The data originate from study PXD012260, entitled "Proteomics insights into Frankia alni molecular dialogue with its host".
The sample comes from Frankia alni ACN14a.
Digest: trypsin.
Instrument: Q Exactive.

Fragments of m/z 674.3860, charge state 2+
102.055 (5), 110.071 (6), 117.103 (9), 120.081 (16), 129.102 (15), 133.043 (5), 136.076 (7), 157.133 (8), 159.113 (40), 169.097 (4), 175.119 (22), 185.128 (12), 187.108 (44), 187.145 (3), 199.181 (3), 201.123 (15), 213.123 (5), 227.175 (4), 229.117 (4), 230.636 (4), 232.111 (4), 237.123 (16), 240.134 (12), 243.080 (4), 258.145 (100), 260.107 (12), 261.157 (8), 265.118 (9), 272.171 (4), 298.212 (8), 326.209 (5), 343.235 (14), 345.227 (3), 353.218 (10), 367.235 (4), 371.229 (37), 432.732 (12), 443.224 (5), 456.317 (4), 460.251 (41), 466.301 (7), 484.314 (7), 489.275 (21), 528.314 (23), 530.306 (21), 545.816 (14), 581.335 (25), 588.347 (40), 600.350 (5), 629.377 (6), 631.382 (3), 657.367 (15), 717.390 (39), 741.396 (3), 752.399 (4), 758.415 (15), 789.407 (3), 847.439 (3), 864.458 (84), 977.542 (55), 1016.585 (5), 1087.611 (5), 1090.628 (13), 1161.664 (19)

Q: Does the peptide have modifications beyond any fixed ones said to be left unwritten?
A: No, none to report.

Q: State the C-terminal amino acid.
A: The residue is arginine (R).

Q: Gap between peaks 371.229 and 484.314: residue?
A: The separation is 113.085, consistent with leucine or isoleucine (L/I) at residue mass 113.084.

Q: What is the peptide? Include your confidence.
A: SVALLFEKPSTR
Confidence: 0.99

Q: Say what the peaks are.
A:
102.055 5 Imm-E
110.071 6 unassigned
117.103 9 unassigned
120.081 16 Imm-F
129.102 15 unassigned
133.043 5 unassigned
136.076 7 unassigned
157.133 8 internal AL-28
159.113 40 a2
169.097 4 b2-18
175.119 22 y1
185.128 12 internal AL
187.108 44 b2
187.145 3 unassigned
199.181 3 internal LL-28
201.123 15 unassigned
213.123 5 unassigned
227.175 4 internal LL
229.117 4 unassigned
230.636 4 unassigned
232.111 4 unassigned
237.123 16 unassigned
240.134 12 b3-18
243.080 4 unassigned
258.145 100 b3
260.107 12 unassigned
261.157 8 unassigned
265.118 9 unassigned
272.171 4 unassigned
298.212 8 internal ALL
326.209 5 unassigned
343.235 14 a4
345.227 3 unassigned
353.218 10 b4-18
367.235 4 unassigned
371.229 37 b4
432.732 12 y7(2+)
443.224 5 y4-17
456.317 4 a5
460.251 41 y4
466.301 7 b5-18
484.314 7 b5
489.275 21 y8(2+)
528.314 23 unassigned
530.306 21 unassigned
545.816 14 y9(2+)
581.335 25 y10(2+)
588.347 40 y5
600.350 5 unassigned
629.377 6 unassigned
631.382 3 b6
657.367 15 unassigned
717.390 39 y6
741.396 3 unassigned
752.399 4 unassigned
758.415 15 unassigned
789.407 3 unassigned
847.439 3 y7-17
864.458 84 y7
977.542 55 y8
1016.585 5 unassigned
1087.611 5 unassigned
1090.628 13 y9
1161.664 19 y10

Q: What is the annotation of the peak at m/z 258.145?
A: At m/z 258.145 the ion is b3, which denotes the first 3 residues (SVA), charge 1+.